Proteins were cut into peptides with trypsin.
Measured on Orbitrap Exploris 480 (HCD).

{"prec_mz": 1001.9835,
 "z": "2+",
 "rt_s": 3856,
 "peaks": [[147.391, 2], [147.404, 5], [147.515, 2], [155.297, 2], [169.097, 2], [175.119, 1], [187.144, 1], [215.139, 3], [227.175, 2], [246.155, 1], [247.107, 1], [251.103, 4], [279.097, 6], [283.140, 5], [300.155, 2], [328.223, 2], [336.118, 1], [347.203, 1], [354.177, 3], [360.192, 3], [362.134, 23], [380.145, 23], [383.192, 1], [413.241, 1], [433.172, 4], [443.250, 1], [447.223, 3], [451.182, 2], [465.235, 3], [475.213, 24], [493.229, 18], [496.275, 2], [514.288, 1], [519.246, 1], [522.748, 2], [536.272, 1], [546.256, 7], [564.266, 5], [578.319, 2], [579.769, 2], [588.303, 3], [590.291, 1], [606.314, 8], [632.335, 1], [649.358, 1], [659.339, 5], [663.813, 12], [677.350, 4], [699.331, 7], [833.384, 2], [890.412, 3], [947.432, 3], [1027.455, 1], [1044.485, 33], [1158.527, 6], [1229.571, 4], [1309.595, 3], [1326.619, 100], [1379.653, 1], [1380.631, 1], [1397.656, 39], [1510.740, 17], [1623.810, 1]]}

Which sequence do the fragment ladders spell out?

The precursor ion (m/z 1001.9835, charge 2+) has a neutral mass of 2001.952 Da.

y ladder (C-terminus first), start = water + proton (19.018):
y1 175.119: +156.101 = R
y2 246.155: +71.036 = A
y3 347.203: +101.048 = T
y5 590.291: +243.088 = a gap that could be D + Q, or E + N, or G + W
y7 833.384: +243.093 = a gap that could be D + Q, or E + N, or G + W
y8 890.412: +57.028 = G
y9 947.432: +57.020 = G
y10 1044.485: +97.053 = P
y11 1158.527: +114.042 = N
y12 1229.571: +71.044 = A
y13 1326.619: +97.048 = P
y14 1397.656: +71.037 = A
y15 1510.740: +113.084 = L/I
y16 1623.810: +113.070 = L/I
Step from the final y ion to the whole peptide (MH+): 379.15 = a gap, not read here

b series (read from the N-terminus; start 1.007, a proton):
b2 279.097: +278.090 = a gap that could be D + Y, or F + M, or M + M(+15.99)
b3 380.145: +101.048 = T
b4 493.229: +113.084 = L/I
b5 606.314: +113.085 = L/I
b6 677.350: +71.036 = A

Putting the steps together: <gap 278.090>TLLAPANPGG<gap 243.093><gap 243.088>TAR. This is not a full sequence. L = Leu or Ile.

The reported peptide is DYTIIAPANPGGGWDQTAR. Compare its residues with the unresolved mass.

278.090 Da is DY, whose residues add up to 278.090.
243.093 Da is GW, whose residues add up to 243.101.
243.088 Da is DQ, whose residues add up to 243.086.
Total: 2001.954 Da calculated, 2001.952 Da from the precursor.

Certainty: secure
Peak assignments: {"169.097": "AP internal", "175.119": "y1", "187.144": "TI-CO internal", "215.139": "TI internal", "227.175": "II internal", "246.155": "y2", "251.103": "a2", "279.097": "b2", "283.140": "PAN internal", "328.223": "TII internal", "347.203": "y3", "354.177": "APAN internal", "362.134": "b3-H2O", "380.145": "b3", "465.235": "a4", "493.229": "b4", "522.748": "y10(2+)", "578.319": "a5", "579.769": "y11(2+)", "588.303": "b5-H2O", "590.291": "y5", "606.314": "b5", "649.358": "a6", "659.339": "b6-H2O", "663.813": "y13(2+)", "677.350": "b6", "699.331": "y14(2+)", "833.384": "y7", "890.412": "y8", "947.432": "y9", "1027.455": "y10-NH3", "1044.485": "y10", "1158.527": "y11", "1229.571": "y12", "1309.595": "y13-NH3", "1326.619": "y13", "1379.653": "y14-H2O", "1380.631": "y14-NH3", "1397.656": "y14", "1510.740": "y15", "1623.810": "y16"}